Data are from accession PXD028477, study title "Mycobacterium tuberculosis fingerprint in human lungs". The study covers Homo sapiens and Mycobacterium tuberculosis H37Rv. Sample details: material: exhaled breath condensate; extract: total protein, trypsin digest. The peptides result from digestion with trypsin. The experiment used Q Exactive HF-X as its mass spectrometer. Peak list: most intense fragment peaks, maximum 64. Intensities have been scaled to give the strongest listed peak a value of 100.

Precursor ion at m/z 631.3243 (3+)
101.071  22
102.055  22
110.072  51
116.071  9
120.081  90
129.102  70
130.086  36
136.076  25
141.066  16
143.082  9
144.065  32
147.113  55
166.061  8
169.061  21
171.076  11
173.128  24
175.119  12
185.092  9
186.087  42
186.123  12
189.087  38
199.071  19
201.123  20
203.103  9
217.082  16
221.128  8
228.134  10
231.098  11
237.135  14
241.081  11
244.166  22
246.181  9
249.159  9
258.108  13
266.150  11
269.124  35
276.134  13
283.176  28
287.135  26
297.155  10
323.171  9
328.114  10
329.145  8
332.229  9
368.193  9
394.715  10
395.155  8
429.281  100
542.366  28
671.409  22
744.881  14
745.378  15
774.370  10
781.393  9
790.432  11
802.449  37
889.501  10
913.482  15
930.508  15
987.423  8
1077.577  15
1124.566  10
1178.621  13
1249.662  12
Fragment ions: 101.071 immonium Q | 102.055 immonium E | 120.081 immonium F | 129.102 y1-H2O | 130.086 y1-NH3 | 147.113 y1 | 169.061 b2-NH3 | 173.128 internal TV-CO | 186.087 b2 | 201.123 internal TV | 228.134 internal VQ | 258.108 internal QE | 269.124 b3-H2O | 276.134 internal FQ | 283.176 internal PK(cam) | 287.135 b3 | 329.145 internal QEA | 332.229 y2 | 368.193 b4-H2O | 429.281 y3 | 542.366 y4 | 671.409 y5 | 744.881 y12-H2O(2+) | 745.378 y12-NH3(2+) | 802.449 y6 | 913.482 y7-NH3 | 930.508 y7 | 1077.577 y8 | 1178.621 y9 | 1249.662 y10
Peptide: ANTVQEATFQMELPK(cam)K
P(correct): 0.90
Lower-ranked matches: none
Elemental formula: C82H134N22O27S; Theoretical neutral mass: 1890.9509 Da; Precursor error: +0.1 ppm; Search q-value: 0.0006; Source protein: Inter-alpha-trypsin inhibitor heavy chain H4 (ITIH4, Q14624); Protein's organism: Homo sapiens; Precursor neutral mass: 1890.951 Da; Order not shown by the fragments: A1-N2, V4-E6